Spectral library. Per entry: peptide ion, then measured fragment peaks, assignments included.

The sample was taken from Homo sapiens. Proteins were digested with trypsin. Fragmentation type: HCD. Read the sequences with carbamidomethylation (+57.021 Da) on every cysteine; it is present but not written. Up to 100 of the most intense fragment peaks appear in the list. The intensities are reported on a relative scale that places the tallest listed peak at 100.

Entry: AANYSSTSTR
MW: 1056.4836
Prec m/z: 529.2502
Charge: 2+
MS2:
110.071 ... 3
112.087 ... 3 R-NH3 immonium
115.086 ... 18 a2
129.102 ... 7
130.086 ... 4
136.076 ... 13 Y immonium
143.081 ... 19 b2
146.060 ... 2
147.113 ... 7
157.097 ... 2
158.092 ... 4 y1-NH3
169.061 ... 1
171.149 ... 4
173.128 ... 1
175.119 ... 18 y1
183.113 ... 1
185.092 ... 3
186.087 ... 7 internal AN
187.144 ... 1
191.081 ... 1
198.123 ... 1
199.144 ... 2
212.103 ... 2
215.139 ... 1
216.134 ... 2
226.118 ... 2
226.155 ... 1
227.139 ... 1
229.129 ... 2 a3
233.092 ... 4
234.145 ... 6
240.097 ... 1 b3-NH3
244.165 ... 7
250.118 ... 22 internal NY-CO
255.145 ... 2
257.124 ... 19 b3
257.161 ... 1
258.108 ... 2
259.140 ... 3 y2-NH3
261.087 ... 2
261.123 ... 1
270.108 ... 1
272.172 ... 5
276.167 ... 4 y2
278.113 ... 7 internal NY
283.140 ... 2
286.139 ... 2
288.203 ... 1
299.135 ... 1
304.129 ... 3
313.187 ... 5
315.202 ... 8
320.124 ... 1
328.161 ... 1
331.197 ... 77
346.172 ... 3 y3-NH3
348.119 ... 2
349.150 ... 2 internal ANY
363.198 ... 9 y3
375.166 ... 4
391.160 ... 2
392.193 ... 4 a4
401.144 ... 2
406.181 ... 2
419.156 ... 3
420.187 ... 1 b4
430.265 ... 2
441.184 ... 3
447.220 ... 2 y4-NH3
449.206 ... 1 y8-H2O 2+
458.234 ... 2
462.196 ... 1
463.203 ... 2
464.246 ... 13 y4
480.247 ... 4
489.255 ... 2
507.254 ... 2
510.230 ... 4
511.257 ... 1
515.255 ... 1
533.268 ... 2 y5-H2O
551.278 ... 40 y5
602.288 ... 3
620.299 ... 7 y6-H2O
621.286 ... 1 y6-NH3
638.310 ... 100 y6
648.298 ... 2
728.375 ... 1
783.360 ... 4 y7-H2O
784.349 ... 2 y7-NH3
801.373 ... 42 y7
811.358 ... 6
880.380 ... 1
897.406 ... 1 y8-H2O
898.388 ... 12 y8-NH3
915.416 ... 26 y8
926.387 ... 2
969.426 ... 4 y9-NH3
986.456 ... 3 y9
997.423 ... 4
$$$$
Match confidence: secure